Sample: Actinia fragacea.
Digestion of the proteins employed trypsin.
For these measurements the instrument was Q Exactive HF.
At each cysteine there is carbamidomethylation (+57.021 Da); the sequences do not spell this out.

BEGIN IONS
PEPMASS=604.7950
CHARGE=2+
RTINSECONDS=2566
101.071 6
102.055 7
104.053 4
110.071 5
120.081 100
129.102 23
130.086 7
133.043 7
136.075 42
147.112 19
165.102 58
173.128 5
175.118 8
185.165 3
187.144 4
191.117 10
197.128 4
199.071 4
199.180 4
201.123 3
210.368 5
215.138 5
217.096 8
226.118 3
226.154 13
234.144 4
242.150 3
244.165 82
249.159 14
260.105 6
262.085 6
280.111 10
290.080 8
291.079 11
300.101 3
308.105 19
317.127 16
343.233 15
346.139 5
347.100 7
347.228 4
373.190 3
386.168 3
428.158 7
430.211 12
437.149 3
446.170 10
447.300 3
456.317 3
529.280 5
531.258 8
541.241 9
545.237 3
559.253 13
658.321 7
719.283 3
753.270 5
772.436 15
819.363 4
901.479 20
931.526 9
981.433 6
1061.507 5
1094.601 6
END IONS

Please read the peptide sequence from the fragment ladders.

Precursor neutral mass is 1207.575 Da (m/z 604.7950, charge state 2+).

y-ion ladder, read starting at the C-terminus, from H2O plus a proton (19.018):
y1 147.112: +128.094 = K
y2 244.165: +97.053 = P
y3 343.233: +99.068 = V
y4 456.317: +113.084 = L/I
y? 772.436: +316.119 = maybe C(+57.02) + R; order not shown
y? 901.479: +129.043 = E
y? 1061.507: +160.028 = C(+57.02)
Mass difference, last y ion to MH+: 147.08 = F

b-ion series, N-terminus onward, starting at 1.007 (a proton):
b2 308.105: +307.098 = maybe C(+57.02) + F; order not shown
b3 437.149: +129.044 = E
b? 753.270: +316.121 = maybe C(+57.02) + R; order not shown

Combined: FCE[316.121 Da]LVPK. These steps give only the mass of each gap. I and L are not distinguished.

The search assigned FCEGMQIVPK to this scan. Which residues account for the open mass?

316.121 = GMQ (calculated 316.121)
Its calculated mass is 1207.573 Da, and the precursor gives 1207.575.

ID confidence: confident
Identified fragments:
y1	147.112
y2	244.165
y3	343.233
y4	456.317
y7	772.436
y8	901.479
y9	1061.507
y9(2+)	531.258
b2	308.105
b3	437.149
b6	753.270
y1-H2O	129.102
y1-NH3	130.086
y2-H2O	226.154
a2	280.111
VP internal	197.128
QI internal	242.150
MQ internal	260.105
CE-CO internal	262.085
CE internal	290.080
GMQ internal	317.127
CEG internal	347.100
MQI internal	373.190
GMQI internal	430.211
EGMQ internal	446.170
immonium Q	101.071
immonium E	102.055
immonium M	104.053
immonium F	120.081
immonium C(cam)	133.043